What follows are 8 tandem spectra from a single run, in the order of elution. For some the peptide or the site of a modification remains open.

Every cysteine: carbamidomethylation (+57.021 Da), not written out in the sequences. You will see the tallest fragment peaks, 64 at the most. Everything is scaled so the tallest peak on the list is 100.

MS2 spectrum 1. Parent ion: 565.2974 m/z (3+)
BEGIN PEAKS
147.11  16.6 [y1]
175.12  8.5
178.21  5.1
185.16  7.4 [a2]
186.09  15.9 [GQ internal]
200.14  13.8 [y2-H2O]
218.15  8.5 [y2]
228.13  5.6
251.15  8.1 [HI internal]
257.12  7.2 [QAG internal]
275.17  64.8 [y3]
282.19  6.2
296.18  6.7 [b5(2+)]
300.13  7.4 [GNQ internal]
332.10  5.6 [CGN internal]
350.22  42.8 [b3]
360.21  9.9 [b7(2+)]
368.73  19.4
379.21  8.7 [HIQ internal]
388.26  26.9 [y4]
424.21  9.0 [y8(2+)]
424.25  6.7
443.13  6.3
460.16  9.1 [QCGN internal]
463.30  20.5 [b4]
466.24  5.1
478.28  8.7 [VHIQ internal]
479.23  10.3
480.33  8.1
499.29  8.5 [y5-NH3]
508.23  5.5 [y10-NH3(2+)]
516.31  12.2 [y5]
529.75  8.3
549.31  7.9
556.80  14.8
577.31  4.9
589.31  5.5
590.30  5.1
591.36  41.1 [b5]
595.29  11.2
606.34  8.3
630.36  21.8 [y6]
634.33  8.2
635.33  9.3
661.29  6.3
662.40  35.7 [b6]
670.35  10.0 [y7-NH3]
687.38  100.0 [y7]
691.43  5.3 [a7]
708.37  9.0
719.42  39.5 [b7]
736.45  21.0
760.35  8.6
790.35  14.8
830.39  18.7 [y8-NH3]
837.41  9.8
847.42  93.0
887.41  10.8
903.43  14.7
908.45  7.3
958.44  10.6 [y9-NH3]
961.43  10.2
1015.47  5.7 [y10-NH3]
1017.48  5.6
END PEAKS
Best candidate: IVHIQAGQCGNQIGAK (confidence 50%); alternatively IVHLQAGQCGNQIGAK (confidence 50%)

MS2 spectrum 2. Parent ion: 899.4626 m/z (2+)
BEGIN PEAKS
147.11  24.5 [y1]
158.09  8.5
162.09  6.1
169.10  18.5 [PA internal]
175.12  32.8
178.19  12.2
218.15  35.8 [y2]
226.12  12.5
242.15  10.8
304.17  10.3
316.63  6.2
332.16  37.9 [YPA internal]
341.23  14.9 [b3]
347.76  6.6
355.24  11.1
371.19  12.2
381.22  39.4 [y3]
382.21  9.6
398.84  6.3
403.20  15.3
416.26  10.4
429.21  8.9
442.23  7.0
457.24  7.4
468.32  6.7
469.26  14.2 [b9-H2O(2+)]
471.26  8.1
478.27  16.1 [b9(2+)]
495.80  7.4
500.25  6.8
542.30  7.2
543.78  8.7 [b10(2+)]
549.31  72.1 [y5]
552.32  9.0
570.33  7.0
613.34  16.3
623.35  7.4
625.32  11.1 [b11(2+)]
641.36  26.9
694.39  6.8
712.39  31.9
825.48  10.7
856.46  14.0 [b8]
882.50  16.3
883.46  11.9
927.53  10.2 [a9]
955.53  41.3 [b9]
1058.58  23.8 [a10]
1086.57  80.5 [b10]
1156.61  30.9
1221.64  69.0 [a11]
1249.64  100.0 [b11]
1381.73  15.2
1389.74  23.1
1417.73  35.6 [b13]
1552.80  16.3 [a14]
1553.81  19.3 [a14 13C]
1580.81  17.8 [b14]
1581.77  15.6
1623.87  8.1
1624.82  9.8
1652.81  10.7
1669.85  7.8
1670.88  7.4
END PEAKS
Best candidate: AIRPTSETVMYPAYAK (confidence 99%)
Explained intensity: 59% | From protein: Bifunctional glutamate/proline--tRNA ligase (EPRS1, P07814) | Stretches of unproven order: A1-R3, P4-T8, P12-A13

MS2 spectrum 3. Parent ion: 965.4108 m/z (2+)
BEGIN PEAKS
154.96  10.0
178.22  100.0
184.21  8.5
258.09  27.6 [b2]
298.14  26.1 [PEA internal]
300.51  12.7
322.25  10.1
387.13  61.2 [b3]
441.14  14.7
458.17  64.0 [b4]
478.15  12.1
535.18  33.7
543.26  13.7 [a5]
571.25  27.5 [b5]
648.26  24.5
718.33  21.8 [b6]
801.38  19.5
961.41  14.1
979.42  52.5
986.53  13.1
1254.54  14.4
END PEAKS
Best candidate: CPEALFQPSFLGMESCG (confidence 90%)
Explained intensity: 42% | Stretches of unproven order: C1-P2, Q7-G17

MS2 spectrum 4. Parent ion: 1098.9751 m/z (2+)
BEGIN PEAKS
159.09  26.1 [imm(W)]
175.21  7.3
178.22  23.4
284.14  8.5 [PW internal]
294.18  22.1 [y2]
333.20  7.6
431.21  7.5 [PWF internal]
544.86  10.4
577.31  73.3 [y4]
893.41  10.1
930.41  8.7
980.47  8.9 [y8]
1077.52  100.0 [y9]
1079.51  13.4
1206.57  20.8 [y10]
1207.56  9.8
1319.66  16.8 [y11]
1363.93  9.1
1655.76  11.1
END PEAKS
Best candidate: SGWNGDNM(ox)LEPSANMPWFK (confidence 60%); alternatively SGW(ox)NGDNMLEPSANMPWFK (confidence 25%)

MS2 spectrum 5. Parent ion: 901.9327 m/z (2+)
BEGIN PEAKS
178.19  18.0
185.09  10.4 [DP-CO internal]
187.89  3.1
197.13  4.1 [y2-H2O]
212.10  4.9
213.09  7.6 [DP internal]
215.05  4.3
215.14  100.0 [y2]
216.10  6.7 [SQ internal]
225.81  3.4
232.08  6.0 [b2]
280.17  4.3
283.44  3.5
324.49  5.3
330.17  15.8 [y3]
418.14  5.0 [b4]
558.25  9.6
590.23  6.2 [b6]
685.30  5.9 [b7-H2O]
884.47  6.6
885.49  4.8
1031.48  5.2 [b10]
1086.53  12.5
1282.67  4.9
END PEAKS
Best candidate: ACADATLSQITNNIDPV (confidence 90%)
Explained intensity: 67% | From protein: Guanine nucleotide-binding protein G(I)/G(S)/G(T) subunit beta-1 (GNB1, P62873) | Stretches of unproven order: A1-C2, A3-D4, A5-T6, L7-I10, T11-I14, P16-V17

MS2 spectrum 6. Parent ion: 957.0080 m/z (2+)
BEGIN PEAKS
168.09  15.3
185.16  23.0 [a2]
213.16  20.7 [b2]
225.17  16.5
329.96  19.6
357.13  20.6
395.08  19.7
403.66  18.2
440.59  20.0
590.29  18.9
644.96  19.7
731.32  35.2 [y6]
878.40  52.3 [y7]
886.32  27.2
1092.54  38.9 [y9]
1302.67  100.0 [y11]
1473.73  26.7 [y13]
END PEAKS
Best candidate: LVINGNPITIFQERDPS (confidence 90%)
Explained intensity: 60% | From protein: Glyceraldehyde-3-phosphate dehydrogenase (GAPDH, P04406) | Stretches of unproven order: L1-V2, I3-N4, G5-N6, P7-I8, T9-I10, Q12-S17

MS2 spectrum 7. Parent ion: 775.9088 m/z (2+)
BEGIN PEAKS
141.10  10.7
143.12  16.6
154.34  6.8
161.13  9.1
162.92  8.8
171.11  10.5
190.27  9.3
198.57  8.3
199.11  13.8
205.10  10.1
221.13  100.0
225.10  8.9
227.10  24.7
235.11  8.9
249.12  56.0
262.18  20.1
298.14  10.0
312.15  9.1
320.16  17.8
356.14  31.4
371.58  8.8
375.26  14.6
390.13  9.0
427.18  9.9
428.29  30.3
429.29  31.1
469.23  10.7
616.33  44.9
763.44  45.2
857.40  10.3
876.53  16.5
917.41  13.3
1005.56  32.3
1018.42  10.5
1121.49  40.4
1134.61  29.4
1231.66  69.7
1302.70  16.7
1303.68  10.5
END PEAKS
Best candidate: unidentified

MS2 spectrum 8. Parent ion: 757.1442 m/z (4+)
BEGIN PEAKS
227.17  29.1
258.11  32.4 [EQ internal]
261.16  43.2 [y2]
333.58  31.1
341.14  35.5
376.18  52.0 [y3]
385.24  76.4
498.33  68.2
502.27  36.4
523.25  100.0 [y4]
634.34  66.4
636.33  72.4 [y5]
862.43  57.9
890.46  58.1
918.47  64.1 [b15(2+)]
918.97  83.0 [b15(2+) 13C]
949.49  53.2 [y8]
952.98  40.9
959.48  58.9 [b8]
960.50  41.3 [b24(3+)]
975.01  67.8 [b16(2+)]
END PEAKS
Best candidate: DYKPNLDLLEQQHQLIQEALIFDNK (confidence 90%)
Explained intensity: 57% | From protein: Alpha-actinin-4 (ACTN4, O43707) | Stretches of unproven order: D1-L8, L9-L15, E18-L20

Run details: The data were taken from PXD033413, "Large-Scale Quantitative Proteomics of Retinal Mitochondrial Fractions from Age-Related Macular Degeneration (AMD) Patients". The material is from Homo sapiens. Sample conditions: material: retinal pigment epithelium, organelle-enriched fraction; clinical group: no AMD (Minnesota Grading System stage 1). Protease: trypsin. Recorded on Orbitrap Fusion Lumos.